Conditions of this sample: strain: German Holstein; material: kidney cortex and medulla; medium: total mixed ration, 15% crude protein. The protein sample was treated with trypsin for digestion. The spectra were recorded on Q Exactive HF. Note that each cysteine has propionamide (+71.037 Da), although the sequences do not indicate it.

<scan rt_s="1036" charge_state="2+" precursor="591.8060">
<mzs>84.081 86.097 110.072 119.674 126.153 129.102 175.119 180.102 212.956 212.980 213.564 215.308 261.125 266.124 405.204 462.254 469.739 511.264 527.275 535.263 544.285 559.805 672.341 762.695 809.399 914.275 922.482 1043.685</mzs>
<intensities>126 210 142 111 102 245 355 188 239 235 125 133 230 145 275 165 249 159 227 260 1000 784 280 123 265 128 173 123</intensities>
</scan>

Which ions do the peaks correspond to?
y1 175.12, y6 544.29, y7 672.34, y8 809.40, y8 2+ 405.20, y9 922.48, y10 2+ 535.26, b2 261.13, b4 511.26, p-CH4SO 2+ 559.81, internal HQ 266.12, Imm-L/I 86.10, Imm-H 110.07

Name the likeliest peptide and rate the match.
IM(+15.99)IHQPSGGAR
Match confidence: 99%
Not ruled out: none

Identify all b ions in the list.
b2 and b4.

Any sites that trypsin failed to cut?
No, none.

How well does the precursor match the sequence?
Since the calculated m/z is 591.8060, the error works out to -0.1 ppm.